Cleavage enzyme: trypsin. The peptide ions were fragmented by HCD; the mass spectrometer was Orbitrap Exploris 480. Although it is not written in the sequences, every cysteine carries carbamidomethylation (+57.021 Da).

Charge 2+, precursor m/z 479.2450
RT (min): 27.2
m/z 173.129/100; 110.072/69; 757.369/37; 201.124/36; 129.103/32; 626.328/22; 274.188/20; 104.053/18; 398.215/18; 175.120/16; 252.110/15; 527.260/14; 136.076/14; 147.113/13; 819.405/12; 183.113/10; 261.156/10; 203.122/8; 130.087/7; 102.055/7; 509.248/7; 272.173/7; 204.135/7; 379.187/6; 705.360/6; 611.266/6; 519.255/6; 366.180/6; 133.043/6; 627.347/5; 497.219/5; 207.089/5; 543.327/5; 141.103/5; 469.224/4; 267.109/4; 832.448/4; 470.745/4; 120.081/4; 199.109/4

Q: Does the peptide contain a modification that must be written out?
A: No modifications to list.

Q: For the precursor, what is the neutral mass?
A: By the relation M = (m/z − 1.00728) × 2, M is 956.475 Da.

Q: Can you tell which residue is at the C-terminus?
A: K, lysine.

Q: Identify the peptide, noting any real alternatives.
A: SLMVEHNK
Estimated probability: 0.99

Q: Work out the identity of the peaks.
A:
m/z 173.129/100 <a2>; 110.072/69 <imm(H)>; 757.369/37 <y6>; 201.124/36 <b2>; 129.103/32 <y1-H2O>; 626.328/22 <y5>; 274.188/20 <none>; 104.053/18 <imm(M)>; 398.215/18 <y3>; 175.120/16 <none>; 252.110/15 <internal HN>; 527.260/14 <y4>; 136.076/14 <none>; 147.113/13 <y1>; 819.405/12 <none>; 183.113/10 <b2-H2O>; 261.156/10 <y2>; 203.122/8 <none>; 130.087/7 <y1-NH3>; 102.055/7 <imm(E)>; 509.248/7 <y4-H2O>; 272.173/7 <none>; 204.135/7 <none>; 379.187/6 <y6^2+>; 705.360/6 <none>; 611.266/6 <none>; 519.255/6 <none>; 366.180/6 <internal VEH>; 133.043/6 <none>; 627.347/5 <none>; 497.219/5 <internal MVEH>; 207.089/5 <none>; 543.327/5 <none>; 141.103/5 <none>; 469.224/4 <none>; 267.109/4 <internal EH>; 832.448/4 <none>; 470.745/4 <none>; 120.081/4 <none>; 199.109/4 <none>

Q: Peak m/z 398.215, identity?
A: m/z 398.215 is labelled y3, which refers to the last 3 residues (HNK), charge 1+.

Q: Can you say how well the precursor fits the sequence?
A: Theory gives m/z 479.2448; the error is then +0.5 ppm.

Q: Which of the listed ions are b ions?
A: b2.

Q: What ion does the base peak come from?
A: m/z: 173.129 | Ion: a2 | Description: the first 2 residues (SL), charge 1+, minus CO